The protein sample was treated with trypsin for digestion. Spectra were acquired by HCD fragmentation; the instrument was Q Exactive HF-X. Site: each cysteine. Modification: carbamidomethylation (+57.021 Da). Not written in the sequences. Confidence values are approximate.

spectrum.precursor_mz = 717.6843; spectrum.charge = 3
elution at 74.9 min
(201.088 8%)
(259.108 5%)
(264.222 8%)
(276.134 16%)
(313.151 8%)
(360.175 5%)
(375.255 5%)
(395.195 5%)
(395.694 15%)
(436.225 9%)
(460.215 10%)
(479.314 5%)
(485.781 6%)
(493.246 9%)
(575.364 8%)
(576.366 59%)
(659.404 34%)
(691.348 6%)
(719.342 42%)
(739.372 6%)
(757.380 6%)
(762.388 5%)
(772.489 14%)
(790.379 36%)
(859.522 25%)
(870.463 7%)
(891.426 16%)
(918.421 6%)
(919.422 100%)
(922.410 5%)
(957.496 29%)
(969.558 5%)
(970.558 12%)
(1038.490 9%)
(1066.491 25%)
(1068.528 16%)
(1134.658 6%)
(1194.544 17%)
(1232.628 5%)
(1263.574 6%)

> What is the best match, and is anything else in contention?
SR(+6)GEGPEAEFQSLT(ph)PSQIK(+4) - confident

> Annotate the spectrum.
264.222  y2
479.314  y4
576.366  y5
757.380  y6
870.463  y7
957.496  y8
1232.628  y10
436.225  b4
493.246  b5
719.342  b7
360.175  b7(2+)
790.379  b8
395.694  b8(2+)
919.422  b9
460.215  b9(2+)
1066.491  b10
1194.544  b11
375.255  y3-NH3
659.404  y6-H3PO4
739.372  y6-H2O
772.489  y7-H3PO4
859.522  y8-H3PO4
1068.528  y9-NH3
1263.574  b12-H2O
691.348  a7
762.388  a8
891.426  a9
1038.490  a10
201.088  int. EA
276.134  int. FQ
313.151  int. PSQ

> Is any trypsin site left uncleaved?
Zero missed sites.